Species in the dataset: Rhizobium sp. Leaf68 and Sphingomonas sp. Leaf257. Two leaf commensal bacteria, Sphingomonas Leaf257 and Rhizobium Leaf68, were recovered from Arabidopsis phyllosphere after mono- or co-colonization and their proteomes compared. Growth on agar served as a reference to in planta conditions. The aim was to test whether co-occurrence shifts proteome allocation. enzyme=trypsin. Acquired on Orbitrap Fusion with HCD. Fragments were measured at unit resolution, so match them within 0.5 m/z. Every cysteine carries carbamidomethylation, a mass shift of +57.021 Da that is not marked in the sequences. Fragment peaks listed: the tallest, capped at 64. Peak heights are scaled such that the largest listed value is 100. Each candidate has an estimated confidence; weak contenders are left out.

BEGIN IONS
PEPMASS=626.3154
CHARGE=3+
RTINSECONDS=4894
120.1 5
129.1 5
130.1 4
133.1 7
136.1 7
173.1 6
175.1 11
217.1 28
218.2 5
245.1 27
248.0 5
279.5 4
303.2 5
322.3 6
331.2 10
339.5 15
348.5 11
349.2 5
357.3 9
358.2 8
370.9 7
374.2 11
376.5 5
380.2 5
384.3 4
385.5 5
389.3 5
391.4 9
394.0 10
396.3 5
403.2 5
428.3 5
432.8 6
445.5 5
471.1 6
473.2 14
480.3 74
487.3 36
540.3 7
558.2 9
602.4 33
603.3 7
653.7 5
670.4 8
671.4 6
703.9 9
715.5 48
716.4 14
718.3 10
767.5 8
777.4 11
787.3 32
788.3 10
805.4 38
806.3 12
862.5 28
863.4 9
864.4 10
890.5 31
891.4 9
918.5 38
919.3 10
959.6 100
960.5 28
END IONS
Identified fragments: [(175.1, "y1+"), (303.2, "y2+"), (374.2, "y3+"), (487.3, "y4+"), (602.4, "y5+"), (715.5, "y6+"), (862.5, "y7+"), (959.6, "y8+"), (480.3, "y8++"), (703.9, "y12++"), (558.2, "b5+"), (718.3, "b6+"), (805.4, "b7+"), (403.2, "b7++"), (918.5, "b8+"), (540.3, "b5-H2O+"), (787.3, "b7-H2O+"), (777.4, "a7+"), (120.1, "F immonium"), (603.3, "y5+ M+1"), (716.4, "y6+ M+1"), (788.3, "b7-H2O+ M+1"), (806.3, "b7+ M+1"), (863.4, "y7+ M+1"), (919.3, "b8+ M+1"), (960.5, "y8+ M+1")]
ID: GREQSCSIPFLDLAQR
ID confidence: almost certain
Calculated monoisotopic mass: 1875.9261 Da
Precursor error: -0.9 ppm
Cleavages seen: 12 of 15
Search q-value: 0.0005